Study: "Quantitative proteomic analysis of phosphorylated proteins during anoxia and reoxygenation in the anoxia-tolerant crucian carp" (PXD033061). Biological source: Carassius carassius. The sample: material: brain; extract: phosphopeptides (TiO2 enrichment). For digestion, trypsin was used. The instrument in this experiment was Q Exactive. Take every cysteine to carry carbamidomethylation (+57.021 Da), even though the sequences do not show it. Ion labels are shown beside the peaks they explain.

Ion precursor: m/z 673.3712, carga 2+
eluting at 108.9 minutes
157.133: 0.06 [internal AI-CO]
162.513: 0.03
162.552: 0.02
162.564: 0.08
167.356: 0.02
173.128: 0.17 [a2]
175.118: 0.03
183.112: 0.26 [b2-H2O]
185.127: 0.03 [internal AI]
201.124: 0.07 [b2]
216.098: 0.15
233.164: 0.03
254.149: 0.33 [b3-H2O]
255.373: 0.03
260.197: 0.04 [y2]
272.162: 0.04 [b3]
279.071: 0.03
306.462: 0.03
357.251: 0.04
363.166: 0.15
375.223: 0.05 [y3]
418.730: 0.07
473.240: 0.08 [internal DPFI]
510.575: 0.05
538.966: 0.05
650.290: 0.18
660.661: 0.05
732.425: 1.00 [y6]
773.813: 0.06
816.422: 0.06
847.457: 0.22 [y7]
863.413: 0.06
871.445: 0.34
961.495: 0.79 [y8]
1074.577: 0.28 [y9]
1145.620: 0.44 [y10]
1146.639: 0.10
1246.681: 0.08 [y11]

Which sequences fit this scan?
VTAINDPFIDLK
Certainty: 99%

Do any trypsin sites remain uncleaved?
Count: 0.